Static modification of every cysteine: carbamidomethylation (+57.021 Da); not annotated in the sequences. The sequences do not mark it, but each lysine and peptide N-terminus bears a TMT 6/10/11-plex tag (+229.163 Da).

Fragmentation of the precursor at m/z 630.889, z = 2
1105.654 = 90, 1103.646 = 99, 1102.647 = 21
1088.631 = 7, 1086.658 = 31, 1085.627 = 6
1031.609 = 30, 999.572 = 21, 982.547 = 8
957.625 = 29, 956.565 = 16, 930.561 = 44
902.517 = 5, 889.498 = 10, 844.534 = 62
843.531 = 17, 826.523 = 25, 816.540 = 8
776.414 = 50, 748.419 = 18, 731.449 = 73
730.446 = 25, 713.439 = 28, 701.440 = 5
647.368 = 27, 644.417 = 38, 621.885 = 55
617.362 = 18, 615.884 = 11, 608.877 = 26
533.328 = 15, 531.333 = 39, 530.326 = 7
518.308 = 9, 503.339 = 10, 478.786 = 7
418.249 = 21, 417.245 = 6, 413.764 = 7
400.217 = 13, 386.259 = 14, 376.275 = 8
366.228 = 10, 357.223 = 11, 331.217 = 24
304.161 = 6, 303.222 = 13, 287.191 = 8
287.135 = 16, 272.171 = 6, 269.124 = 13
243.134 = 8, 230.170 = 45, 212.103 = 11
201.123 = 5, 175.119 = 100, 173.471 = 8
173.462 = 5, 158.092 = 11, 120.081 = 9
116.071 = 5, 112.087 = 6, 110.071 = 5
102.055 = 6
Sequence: TSIISLLER, 99%
Molecular formula: C53[13C]4H102N13[15N]O17; Calculated monoisotopic mass: 1259.7652 Da; Share of listed intensity explained: 57%; Backbone bonds with an ion: 8 of 8; Protein match: Uncharacterized protein (CTHT_0057800, G0SCM9); Protein positions: 1122-1130; Species: Chaetomium thermophilum
Peaks accounted for:
1105.654 = 90 unknown, 1103.646 = 99 unknown, 1102.647 = 21 unknown
1088.631 = 7 unknown, 1086.658 = 31 b8, 1085.627 = 6 unknown
1031.609 = 30 unknown, 999.572 = 21 unknown, 982.547 = 8 unknown
957.625 = 29 b7, 956.565 = 16 unknown, 930.561 = 44 y8
902.517 = 5 unknown, 889.498 = 10 unknown, 844.534 = 62 b6
843.531 = 17 y7, 826.523 = 25 b6-H2O, 816.540 = 8 a6
776.414 = 50 unknown, 748.419 = 18 unknown, 731.449 = 73 b5
730.446 = 25 y6, 713.439 = 28 b5-H2O, 701.440 = 5 unknown
647.368 = 27 unknown, 644.417 = 38 b4, 621.885 = 55 precursor-H2O^2
617.362 = 18 y5, 615.884 = 11 unknown, 608.877 = 26 unknown
533.328 = 15 unknown, 531.333 = 39 b3, 530.326 = 7 y4
518.308 = 9 unknown, 503.339 = 10 a3, 478.786 = 7 unknown
418.249 = 21 b2, 417.245 = 6 y3, 413.764 = 7 unknown
400.217 = 13 y3-NH3, 386.259 = 14 unknown, 376.275 = 8 unknown
366.228 = 10 unknown, 357.223 = 11 unknown, 331.217 = 24 b1
304.161 = 6 y2, 303.222 = 13 a1, 287.191 = 8 unknown
287.135 = 16 y2-NH3, 272.171 = 6 unknown, 269.124 = 13 unknown
243.134 = 8 int LE, 230.170 = 45 whole tag, 212.103 = 11 unknown
201.123 = 5 int SI, 175.119 = 100 y1, 173.471 = 8 unknown
173.462 = 5 unknown, 158.092 = 11 y1-NH3, 120.081 = 9 unknown
116.071 = 5 unknown, 112.087 = 6 imm(R-NH3), 110.071 = 5 unknown
102.055 = 6 imm(E)

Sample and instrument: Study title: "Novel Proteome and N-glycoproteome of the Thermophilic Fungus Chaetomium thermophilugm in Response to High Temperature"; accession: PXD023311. Taxonomy: Thermochaetoides thermophila. Sample conditions: strain: CGMCC 3.17990; material: mycelium; medium: CCM medium; time: 3 days growth; temperature: 30, 50 and 55 °C mixed in one TMT set; fraction: 3. The digesting enzyme was trypsin. Instrument: Q Exactive Plus; fragmentation: HCD.